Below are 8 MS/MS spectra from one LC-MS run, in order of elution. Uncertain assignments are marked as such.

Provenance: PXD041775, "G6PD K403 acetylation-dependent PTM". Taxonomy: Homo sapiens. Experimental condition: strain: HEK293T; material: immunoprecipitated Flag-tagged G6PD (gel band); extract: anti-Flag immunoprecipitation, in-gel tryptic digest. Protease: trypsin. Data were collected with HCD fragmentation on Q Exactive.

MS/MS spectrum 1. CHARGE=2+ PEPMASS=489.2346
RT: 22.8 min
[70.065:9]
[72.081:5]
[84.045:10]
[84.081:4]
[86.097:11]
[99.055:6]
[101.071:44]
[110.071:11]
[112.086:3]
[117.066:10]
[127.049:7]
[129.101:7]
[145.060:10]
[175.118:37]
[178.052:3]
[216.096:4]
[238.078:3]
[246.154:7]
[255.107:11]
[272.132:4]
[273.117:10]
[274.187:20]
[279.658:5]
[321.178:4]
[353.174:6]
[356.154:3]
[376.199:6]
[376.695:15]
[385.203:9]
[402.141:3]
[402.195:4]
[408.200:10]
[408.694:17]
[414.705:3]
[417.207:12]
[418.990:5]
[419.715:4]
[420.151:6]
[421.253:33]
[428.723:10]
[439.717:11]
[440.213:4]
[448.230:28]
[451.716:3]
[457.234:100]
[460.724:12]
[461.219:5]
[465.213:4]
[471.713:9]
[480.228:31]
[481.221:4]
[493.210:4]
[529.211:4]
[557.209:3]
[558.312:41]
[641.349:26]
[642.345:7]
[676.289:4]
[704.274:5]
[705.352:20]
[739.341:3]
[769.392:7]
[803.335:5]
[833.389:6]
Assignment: GSQM[+15.9949]HFVR
Match confidence: secure, 99%
Mods: oxidation on M4; Matched intensity: 73%; Measured neutral mass: 976.455 Da; Residues the ladder does not order: none
Matched peaks:
72.08 → immonium V
84.05 → immonium Q-NH3
101.07 → immonium Q
110.07 → immonium H
112.09 → immonium R-NH3
117.07 → a2
127.05 → b2-H2O
145.06 → b2
175.12 → y1
216.10 → SQ internal
255.11 → b3-H2O
273.12 → b3
274.19 → y2
279.66 → y4^2+
321.18 → y5-CH4SO^2+
353.17 → y5^2+
356.15 → b4-CH4SO
402.14 → b4-H2O
408.69 → y6-NH3^2+
417.21 → y6^2+
420.15 → b4
421.25 → y3
428.72 → y7-CH4SO^2+
451.72 → y7-H2O^2+
457.23 → prec-CH4SO^2+
460.72 → y7^2+
480.23 → prec-H2O^2+
493.21 → b5-CH4SO
557.21 → b5
558.31 → y4
641.35 → y5-CH4SO
704.27 → b6
705.35 → y5
803.34 → b7
833.39 → y6

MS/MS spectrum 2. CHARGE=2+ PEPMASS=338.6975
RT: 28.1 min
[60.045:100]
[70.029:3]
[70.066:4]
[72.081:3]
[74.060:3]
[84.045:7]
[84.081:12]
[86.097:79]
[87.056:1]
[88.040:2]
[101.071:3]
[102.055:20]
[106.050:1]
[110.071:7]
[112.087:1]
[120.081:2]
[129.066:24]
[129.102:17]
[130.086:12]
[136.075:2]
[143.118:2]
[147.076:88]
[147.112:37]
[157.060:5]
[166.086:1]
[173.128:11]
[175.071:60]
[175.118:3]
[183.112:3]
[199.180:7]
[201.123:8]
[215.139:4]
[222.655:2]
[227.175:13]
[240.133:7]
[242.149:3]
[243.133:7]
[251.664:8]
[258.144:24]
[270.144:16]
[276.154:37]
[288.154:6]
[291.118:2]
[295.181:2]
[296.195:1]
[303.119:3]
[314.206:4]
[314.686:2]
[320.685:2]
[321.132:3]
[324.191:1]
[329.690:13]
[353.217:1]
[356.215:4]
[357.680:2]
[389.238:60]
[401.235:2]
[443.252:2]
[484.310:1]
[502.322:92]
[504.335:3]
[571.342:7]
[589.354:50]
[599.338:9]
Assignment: SISISVA
Match confidence: favoured, 70%
Measured neutral mass: 675.380 Da
Matched peaks:
60.05 → a1
72.08 → immonium V
86.10 → immonium L/I
173.13 → a2
183.11 → b2-H2O
201.12 → b2
258.14 → y3-H2O
270.14 → b3-H2O
276.15 → y3
288.15 → b3
296.20 → ISI-H2O internal
314.21 → ISI internal
329.69 → prec-H2O^2+
389.24 → y4
401.24 → b4
571.34 → y6-H2O
589.35 → y6

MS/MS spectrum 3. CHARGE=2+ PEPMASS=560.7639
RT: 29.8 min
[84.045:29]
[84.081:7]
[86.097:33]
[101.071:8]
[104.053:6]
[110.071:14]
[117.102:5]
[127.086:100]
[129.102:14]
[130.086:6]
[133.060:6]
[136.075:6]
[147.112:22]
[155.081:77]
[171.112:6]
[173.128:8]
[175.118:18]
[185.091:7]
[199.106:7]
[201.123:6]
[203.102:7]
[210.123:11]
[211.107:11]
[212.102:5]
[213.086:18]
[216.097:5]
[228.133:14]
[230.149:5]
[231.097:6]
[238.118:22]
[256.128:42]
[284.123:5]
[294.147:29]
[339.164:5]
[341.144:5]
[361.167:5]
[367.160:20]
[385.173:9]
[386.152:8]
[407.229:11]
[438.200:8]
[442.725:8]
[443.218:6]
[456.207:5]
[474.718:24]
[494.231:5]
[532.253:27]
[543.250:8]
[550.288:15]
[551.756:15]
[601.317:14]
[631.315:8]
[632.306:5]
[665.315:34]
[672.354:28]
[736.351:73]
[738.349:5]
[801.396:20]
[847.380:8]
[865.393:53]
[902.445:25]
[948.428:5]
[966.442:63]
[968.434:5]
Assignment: GPTEADE[+14.0157]LM[+15.9949]K
Match confidence: probable, 85%
Mods: methylation on E7 and oxidation on M9; Matched intensity: 83%; Measured neutral mass: 1119.513 Da; Residues the ladder does not order: none
Matched peaks:
84.05 → immonium E-H2O
84.08 → immonium K-NH3
86.10 → immonium L/I
104.05 → immonium M
127.09 → a2
129.10 → y1-H2O
130.09 → y1-NH3
147.11 → y1
155.08 → b2
171.11 → PT-CO internal
199.11 → PT internal
203.10 → TE-CO internal
213.09 → TE-H2O internal
228.13 → a3
230.15 → y2-CH4SO
231.10 → TE internal
238.12 → b3-H2O
256.13 → b3
294.15 → y2
367.16 → b4-H2O
385.17 → b4
407.23 → y3
438.20 → b5-H2O
456.21 → b5
474.72 → y8-H2O^2+
532.25 → y9^2+
550.29 → y4
551.76 → prec-H2O^2+
601.32 → y5-CH4SO
665.32 → y5
672.35 → y6-CH4SO
736.35 → y6
801.40 → y7-CH4SO
847.38 → y7-H2O
865.39 → y7
902.45 → y8-CH4SO
948.43 → y8-H2O
966.44 → y8

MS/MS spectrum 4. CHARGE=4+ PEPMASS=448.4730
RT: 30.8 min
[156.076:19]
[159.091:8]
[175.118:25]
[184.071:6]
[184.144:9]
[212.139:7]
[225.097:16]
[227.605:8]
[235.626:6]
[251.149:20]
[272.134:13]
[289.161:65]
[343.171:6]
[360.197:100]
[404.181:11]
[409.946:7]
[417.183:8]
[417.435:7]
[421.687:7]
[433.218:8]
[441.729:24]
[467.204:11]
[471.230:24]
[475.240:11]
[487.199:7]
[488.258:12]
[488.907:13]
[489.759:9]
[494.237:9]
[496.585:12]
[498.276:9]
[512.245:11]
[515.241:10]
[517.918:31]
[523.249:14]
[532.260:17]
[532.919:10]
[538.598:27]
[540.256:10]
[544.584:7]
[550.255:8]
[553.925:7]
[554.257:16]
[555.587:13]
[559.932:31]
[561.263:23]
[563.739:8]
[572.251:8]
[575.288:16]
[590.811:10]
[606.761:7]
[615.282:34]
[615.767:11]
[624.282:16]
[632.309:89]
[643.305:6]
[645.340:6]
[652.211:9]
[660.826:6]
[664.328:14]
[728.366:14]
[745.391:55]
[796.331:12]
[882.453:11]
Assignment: [+27.9949]-LNSHMNALHLGSQANR
Match confidence: probable, 85%
Mods: formylation on the N-terminus; Matched intensity: 54%; Measured neutral mass: 1789.863 Da; Residues the ladder does not order: L1-M5, N6-A7
Matched peaks:
175.12 → y1
225.10 → SH internal
251.15 → LH internal
272.13 → y2-NH3
289.16 → y2
343.17 → y3-NH3
360.20 → y3
433.22 → y8-NH3^2+
441.73 → y8^2+
471.23 → y4-NH3
488.26 → y4
489.76 → y9-NH3^2+
498.28 → y9^2+
575.29 → y5
590.81 → y11^2+
615.28 → y6-NH3
632.31 → y6
643.31 → b12-H2O^2+
728.37 → y7-NH3
745.39 → y7
796.33 → b7
882.45 → y8

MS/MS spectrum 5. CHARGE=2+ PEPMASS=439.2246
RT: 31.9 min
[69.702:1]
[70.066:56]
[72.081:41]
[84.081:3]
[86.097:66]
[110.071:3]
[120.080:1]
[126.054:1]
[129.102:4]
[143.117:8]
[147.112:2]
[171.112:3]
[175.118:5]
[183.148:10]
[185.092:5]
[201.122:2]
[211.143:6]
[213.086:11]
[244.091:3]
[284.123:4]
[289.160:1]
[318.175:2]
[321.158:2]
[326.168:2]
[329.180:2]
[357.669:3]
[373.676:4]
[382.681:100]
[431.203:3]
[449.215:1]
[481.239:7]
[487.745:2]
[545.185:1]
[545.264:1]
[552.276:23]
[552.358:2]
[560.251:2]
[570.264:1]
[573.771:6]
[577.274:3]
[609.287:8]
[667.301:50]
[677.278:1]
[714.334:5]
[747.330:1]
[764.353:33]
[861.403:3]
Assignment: LPDAYE[+14.0157]R
Match confidence: probable, 90%
Mods: methylation on E6; Matched intensity: 76%; Measured neutral mass: 876.435 Da; Residues the ladder does not order: none
Matched peaks:
70.07 → immonium P
86.10 → immonium L/I
175.12 → y1
183.15 → a2
185.09 → PD-CO internal
211.14 → b2
213.09 → PD internal
284.12 → PDA internal
318.18 → y2
326.17 → b3
373.68 → y6-H2O^2+
382.68 → y6^2+
481.24 → y3
552.28 → y4
667.30 → y5
747.33 → y6-NH3
764.35 → y6

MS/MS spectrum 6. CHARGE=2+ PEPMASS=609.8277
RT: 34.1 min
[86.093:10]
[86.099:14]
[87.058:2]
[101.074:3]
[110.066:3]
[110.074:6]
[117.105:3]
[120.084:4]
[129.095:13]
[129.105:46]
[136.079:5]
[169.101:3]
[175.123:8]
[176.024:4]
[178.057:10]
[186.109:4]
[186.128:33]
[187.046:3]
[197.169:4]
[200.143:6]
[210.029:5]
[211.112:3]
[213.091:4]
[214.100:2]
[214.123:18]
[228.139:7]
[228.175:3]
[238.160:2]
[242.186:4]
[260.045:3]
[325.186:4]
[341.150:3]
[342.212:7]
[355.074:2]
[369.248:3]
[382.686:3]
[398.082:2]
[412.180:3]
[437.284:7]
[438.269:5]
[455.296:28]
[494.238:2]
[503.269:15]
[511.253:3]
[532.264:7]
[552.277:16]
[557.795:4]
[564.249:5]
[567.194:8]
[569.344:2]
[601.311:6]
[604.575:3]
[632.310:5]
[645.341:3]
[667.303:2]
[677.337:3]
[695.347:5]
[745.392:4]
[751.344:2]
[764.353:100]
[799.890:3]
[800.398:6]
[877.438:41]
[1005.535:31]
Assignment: NVKLPDAYE[+14.0157]R
Match confidence: probable, 85%
Mods: methylation on E9; Matched intensity: 46%; Measured neutral mass: 1217.641 Da; Residues the ladder does not order: N1-V2, A7-R10
Matched peaks:
242.19 → KL internal
325.19 → b3-NH3
342.21 → b3
382.69 → y6^2+
437.28 → b4-H2O
438.27 → b4-NH3
455.30 → b4
503.27 → y8^2+
552.28 → y4
601.31 → prec-NH3^2+
667.30 → y5
764.35 → y6
877.44 → y7
1005.54 → y8

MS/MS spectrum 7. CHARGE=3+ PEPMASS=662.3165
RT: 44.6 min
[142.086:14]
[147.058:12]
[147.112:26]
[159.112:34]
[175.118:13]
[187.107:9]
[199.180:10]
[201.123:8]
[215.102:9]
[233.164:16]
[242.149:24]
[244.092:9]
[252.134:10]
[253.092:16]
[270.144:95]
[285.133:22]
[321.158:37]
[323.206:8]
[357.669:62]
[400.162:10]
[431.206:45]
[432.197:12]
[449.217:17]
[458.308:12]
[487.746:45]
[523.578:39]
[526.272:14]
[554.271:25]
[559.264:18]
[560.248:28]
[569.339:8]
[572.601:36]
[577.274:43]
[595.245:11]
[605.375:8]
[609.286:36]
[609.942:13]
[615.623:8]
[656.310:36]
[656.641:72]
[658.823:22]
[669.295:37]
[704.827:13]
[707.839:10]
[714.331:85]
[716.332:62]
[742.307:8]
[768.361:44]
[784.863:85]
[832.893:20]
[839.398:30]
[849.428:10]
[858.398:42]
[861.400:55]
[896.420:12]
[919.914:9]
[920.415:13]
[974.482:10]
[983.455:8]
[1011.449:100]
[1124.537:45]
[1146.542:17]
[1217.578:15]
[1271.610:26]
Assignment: no confident match
Measured neutral mass: 1983.928 Da

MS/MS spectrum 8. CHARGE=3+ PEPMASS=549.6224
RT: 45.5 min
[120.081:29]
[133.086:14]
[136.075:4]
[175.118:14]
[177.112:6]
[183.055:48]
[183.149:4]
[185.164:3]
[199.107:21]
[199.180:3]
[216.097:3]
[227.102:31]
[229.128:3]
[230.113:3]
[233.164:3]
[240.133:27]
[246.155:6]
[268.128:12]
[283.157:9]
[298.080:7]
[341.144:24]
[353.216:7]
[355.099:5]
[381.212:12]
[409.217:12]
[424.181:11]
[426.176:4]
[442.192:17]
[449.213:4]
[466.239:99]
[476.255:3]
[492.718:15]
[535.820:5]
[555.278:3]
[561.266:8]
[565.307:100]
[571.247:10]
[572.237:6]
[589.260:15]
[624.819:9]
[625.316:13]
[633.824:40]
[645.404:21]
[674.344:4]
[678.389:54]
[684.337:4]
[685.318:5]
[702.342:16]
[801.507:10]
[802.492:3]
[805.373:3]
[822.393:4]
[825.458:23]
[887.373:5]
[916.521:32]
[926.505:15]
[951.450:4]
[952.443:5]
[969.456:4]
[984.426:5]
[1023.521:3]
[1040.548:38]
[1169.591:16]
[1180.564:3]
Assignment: D[-18.0106]GLLPENTFIVGYAR
Match confidence: probable, 85%
Mods: dehydration on D1; Matched intensity: 73%; Measured neutral mass: 1645.845 Da; Residues the ladder does not order: D1-L3
Matched peaks:
120.08 → immonium F
136.08 → immonium Y
175.12 → y1
199.11 → PE-CO internal
216.10 → NT internal
227.10 → PE internal
229.13 → y2-NH3
240.13 → a3
246.16 → y2
268.13 → b3
283.16 → y5^2+
341.14 → PEN internal
353.22 → a4
381.21 → b4
409.22 → y3
442.19 → PENT internal
449.21 → y4-NH3
466.24 → y4
565.31 → y5
589.26 → PENTF internal
624.82 → y11-H2O^2+
625.32 → y11-NH3^2+
633.82 → y11^2+
678.39 → y6
702.34 → PENTFI internal
805.37 → b8-NH3
822.39 → b8
825.46 → y7
926.51 → y8
951.45 → b9-H2O
952.44 → b9-NH3
969.46 → b9
1023.52 → y9-NH3
1040.55 → y9
1169.59 → y10